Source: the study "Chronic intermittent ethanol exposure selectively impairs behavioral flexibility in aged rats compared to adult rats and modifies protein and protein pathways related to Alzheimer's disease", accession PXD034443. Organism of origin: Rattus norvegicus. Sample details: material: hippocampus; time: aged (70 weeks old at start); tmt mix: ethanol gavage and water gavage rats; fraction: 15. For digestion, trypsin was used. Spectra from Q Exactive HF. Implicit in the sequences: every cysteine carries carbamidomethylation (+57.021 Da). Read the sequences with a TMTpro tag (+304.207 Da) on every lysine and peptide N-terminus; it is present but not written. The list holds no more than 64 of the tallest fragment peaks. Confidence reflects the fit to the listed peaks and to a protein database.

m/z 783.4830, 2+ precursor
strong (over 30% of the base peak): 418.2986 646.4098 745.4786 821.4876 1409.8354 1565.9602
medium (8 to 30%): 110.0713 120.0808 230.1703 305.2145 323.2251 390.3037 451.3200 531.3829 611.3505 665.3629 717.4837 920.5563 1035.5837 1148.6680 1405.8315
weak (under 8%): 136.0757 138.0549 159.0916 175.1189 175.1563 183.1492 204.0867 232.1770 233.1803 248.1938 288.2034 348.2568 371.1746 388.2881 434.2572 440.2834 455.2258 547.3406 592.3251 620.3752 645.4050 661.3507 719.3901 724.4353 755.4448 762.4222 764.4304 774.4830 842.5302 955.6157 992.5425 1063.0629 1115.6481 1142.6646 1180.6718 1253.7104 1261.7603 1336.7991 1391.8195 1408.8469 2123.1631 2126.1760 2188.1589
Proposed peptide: ILDVPLCK
Est. probability: 0.99
Modifications: only the fixed ones
Molecular formula: C59[13C]14H126N12[15N]4O18S
Precursor error: +0.4 ppm
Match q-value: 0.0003
Protein's organism: Rattus norvegicus
Order not shown by the fragments: none
Interpreted peaks:
305.2145 intact tag
371.1746 PLC internal
390.3037 a1+
418.2986 b1+
451.3200 y1+
531.3829 b2+
611.3505 y2+
646.4098 b3+
717.4837 a4+
724.4353 y3+
745.4786 b4+
774.4830 p-H2O++
821.4876 y4+
842.5302 b5+
920.5563 y5+
955.6157 b6+
1035.5837 y6+
1115.6481 b7+
1148.6680 y7+
1565.9602 p+